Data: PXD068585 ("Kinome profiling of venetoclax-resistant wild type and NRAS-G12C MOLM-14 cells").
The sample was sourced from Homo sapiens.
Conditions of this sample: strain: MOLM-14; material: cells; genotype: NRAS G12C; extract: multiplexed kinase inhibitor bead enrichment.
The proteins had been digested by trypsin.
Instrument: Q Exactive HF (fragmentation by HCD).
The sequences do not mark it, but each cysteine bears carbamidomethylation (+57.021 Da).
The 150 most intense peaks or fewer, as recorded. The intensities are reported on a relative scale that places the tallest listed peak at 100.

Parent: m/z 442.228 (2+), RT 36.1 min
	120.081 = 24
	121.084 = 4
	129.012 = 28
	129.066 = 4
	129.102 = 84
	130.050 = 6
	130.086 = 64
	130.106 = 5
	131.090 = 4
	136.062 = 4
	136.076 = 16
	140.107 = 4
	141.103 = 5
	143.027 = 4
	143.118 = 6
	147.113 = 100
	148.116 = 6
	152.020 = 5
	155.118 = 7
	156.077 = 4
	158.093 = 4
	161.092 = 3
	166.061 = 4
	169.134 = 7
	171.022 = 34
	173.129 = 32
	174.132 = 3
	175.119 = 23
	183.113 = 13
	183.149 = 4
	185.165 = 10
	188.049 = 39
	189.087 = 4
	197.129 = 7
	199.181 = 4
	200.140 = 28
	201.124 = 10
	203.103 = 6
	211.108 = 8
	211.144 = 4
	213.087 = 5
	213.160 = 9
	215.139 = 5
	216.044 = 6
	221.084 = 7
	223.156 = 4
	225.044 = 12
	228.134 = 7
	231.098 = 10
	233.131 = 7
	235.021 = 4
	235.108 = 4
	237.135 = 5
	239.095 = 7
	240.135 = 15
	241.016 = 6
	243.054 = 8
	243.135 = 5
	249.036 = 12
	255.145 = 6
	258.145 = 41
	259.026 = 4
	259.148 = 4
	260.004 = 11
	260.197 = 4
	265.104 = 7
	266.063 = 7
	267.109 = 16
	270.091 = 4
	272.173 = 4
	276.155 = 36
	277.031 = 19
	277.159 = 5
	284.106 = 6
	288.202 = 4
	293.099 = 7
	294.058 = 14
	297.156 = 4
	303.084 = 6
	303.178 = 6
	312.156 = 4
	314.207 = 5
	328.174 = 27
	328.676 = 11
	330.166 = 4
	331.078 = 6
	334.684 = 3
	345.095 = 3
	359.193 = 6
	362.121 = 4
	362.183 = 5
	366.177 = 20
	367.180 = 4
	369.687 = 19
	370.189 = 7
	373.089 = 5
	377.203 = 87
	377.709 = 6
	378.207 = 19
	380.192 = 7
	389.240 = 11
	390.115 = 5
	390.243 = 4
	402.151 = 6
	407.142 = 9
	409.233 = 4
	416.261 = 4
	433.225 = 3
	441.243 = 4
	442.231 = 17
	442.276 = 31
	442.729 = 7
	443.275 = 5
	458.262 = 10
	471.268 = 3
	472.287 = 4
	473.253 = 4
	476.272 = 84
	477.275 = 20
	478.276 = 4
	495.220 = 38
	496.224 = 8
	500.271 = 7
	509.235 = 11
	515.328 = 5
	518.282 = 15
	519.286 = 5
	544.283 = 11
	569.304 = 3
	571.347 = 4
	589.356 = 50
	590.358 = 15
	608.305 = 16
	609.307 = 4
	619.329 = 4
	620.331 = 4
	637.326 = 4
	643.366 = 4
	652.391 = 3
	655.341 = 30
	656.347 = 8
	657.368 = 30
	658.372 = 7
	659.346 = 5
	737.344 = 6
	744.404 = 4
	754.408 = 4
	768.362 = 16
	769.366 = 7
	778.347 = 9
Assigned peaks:
y1 +K: 147.113
y2 +I: 260.197
y3 +E: 389.240
y4 +E: 518.282
b3 +HLD: 366.177
b4 +E: 495.220
b6 +EI: 737.344
y1-H2O: 129.102
y1-NH3: 130.086
y4-H2O: 500.271
a2: 223.156
precursor-H2O++: 433.225
precursor++: 442.231
y1-H2O 13C: 130.106
y1-NH3 13C: 131.090
y1 13C: 148.116
b3 13C: 367.180
y3 13C: 390.243
precursor++ 13C: 442.729
b4 13C: 496.224
y4 13C: 519.286
Hits: {"HLDEEIK": 0.90}
Modifications: none
Intensity explained: 23%
Backbone bonds with an ion: 4 of 6
Residues the ladder does not order: H1-D3